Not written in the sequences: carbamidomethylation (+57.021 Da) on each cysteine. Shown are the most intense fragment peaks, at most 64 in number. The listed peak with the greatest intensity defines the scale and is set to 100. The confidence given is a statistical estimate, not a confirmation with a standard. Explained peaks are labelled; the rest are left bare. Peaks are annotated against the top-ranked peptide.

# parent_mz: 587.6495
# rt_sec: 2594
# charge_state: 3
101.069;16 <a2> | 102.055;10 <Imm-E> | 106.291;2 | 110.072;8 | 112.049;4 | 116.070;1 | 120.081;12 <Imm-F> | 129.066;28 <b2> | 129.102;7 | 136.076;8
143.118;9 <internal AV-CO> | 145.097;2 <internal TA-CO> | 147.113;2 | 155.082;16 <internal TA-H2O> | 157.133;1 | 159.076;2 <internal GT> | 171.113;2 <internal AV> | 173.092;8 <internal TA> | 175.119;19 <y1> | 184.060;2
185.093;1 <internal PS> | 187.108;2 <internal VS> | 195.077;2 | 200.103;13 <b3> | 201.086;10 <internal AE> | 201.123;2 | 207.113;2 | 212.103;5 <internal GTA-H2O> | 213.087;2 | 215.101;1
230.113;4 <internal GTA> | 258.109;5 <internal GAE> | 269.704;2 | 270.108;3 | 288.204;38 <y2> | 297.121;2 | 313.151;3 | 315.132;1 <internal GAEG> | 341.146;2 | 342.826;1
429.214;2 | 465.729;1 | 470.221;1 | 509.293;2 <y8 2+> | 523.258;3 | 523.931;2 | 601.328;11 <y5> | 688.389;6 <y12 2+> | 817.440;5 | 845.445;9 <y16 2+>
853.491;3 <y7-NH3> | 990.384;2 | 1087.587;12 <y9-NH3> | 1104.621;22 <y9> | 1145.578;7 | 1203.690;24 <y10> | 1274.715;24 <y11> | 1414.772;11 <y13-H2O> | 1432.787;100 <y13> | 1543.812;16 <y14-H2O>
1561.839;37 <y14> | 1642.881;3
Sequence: AGAEGTAVSFIRPSEIR 99%
Mods: none
Molecular formula: C76H125N23O25
Theoretical neutral mass: 1759.9217 Da
Share of listed intensity explained: 86%
Cleavages seen: 12 of 16
Source protein: DEAD/DEAH box helicase (TPE_2131, S5ZW85)
Observed mass: 1759.927 Da

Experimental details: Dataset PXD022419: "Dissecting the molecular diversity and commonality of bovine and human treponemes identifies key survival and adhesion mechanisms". The digesting enzyme was trypsin. Data acquired on Q Exactive.